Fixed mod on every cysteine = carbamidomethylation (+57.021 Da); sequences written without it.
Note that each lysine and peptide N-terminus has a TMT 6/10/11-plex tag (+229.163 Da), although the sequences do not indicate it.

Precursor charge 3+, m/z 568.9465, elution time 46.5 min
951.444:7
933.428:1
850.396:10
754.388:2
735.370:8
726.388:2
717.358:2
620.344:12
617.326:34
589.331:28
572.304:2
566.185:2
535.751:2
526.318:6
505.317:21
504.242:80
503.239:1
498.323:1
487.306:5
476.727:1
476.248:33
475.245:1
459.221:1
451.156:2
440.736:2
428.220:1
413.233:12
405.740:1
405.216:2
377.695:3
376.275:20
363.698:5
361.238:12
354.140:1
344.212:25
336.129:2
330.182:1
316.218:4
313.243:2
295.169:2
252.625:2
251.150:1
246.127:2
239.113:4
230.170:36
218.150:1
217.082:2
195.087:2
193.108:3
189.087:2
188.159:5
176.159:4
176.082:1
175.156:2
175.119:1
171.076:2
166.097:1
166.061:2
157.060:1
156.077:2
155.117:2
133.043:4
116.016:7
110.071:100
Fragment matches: H immonium = 110.071 | b2 = 504.242 | tag ion = 230.170 | b3 = 617.326 | a2 = 476.248 | a3 = 589.331 | b1 = 344.212 | y2 = 505.317 | y1 = 376.275 | y3 = 620.344 | y5 = 850.396 | y4 = 735.370 | y6 = 951.444 | y2-H2O = 487.306 | C(cam) immonium = 133.043 | internal HT = 239.113 | a1 = 316.218 | b4++ = 377.695 | b4 = 754.388 | y7-H2O++ = 535.751 | a4 = 726.388 | internal TD-CO = 189.087 | internal TD = 217.082 | internal HTD-H2O = 336.129 | y4-H2O = 717.358 | internal IH = 251.150 | internal HTD = 354.140 | y6-H2O = 933.428 | b6-H2O++ = 476.727 | b5++ = 428.220
Putative IDs:
1. NCIHTDDDEK - 99%
Elemental formula: C64[13C]8H115N17[15N]2O26S
Calculated monoisotopic mass: 1703.8190 Da
Error: -0.8 ppm
Explained intensity: 82%
Bond coverage: 9 of 9
From protein: Sulfide:quinone oxidoreductase, mitochondrial (SQOR, Q9Y6N5)
Protein positions: 126-135
Taxon: Homo sapiens
Residues the ladder does not order: none

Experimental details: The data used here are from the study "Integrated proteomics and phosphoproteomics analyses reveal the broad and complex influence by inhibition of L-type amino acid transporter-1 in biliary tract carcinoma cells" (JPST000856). The sample comes from Homo sapiens. Recorded for this sample: strain: KKU-100; material: biliary tract cancer cells; extract: whole proteome. The sample was digested using trypsin. Which instrument? Q Exactive.